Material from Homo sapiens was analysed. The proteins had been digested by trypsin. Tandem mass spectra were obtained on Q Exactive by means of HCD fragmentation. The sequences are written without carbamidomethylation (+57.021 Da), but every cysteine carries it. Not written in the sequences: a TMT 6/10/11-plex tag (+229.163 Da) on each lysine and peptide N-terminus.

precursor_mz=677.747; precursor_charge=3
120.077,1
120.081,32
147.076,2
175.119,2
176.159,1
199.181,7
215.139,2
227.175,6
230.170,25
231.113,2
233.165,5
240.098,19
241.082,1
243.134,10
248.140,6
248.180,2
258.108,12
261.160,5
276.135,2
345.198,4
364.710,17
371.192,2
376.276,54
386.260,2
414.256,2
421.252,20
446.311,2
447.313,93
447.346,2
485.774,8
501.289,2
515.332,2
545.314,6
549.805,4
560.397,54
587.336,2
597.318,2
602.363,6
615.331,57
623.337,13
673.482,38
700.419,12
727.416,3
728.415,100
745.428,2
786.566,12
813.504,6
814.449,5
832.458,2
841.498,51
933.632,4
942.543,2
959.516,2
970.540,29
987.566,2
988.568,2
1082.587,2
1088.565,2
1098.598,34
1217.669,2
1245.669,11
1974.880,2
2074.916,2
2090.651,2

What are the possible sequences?
PSSNLLEQFILLAK
Certainty: firm, 99%

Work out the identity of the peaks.
120.081 [imm F]; 199.181 [internal-LL-CO]; 215.139 [internal-LE-CO]; 227.175 [internal-LL]; 230.170 [intact tag]; 233.165 [internal-FI-CO]; 240.098 [internal-EQ-H2O]; 243.134 [internal-LE]; 248.140 [internal-QF-CO]; 258.108 [internal-EQ]; 261.160 [internal-FI]; 276.135 [internal-QF]; 371.192 [internal-LEQ]; 376.276 [y1]; 386.260 [a2]; 414.256 [b2]; 447.313 [y2]; 501.289 [b3]; 560.397 [y3]; 587.336 [a4]; 597.318 [b4-H2O]; 615.331 [b4]; 673.482 [y4]; 700.419 [a5]; 728.415 [b5]; 786.566 [y5]; 813.504 [a6]; 841.498 [b6]; 933.632 [y6]; 942.543 [a7]; 970.540 [b7]; 1098.598 [b8]; 1217.669 [a9]; 1245.669 [b9]

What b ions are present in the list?
b2, b3, b4, b5, b6, b7, b8 and b9.

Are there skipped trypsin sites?
No site was missed.

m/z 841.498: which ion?
Identity of m/z 841.498: b6 - the first 6 residues (PSSNLL), charge 1+.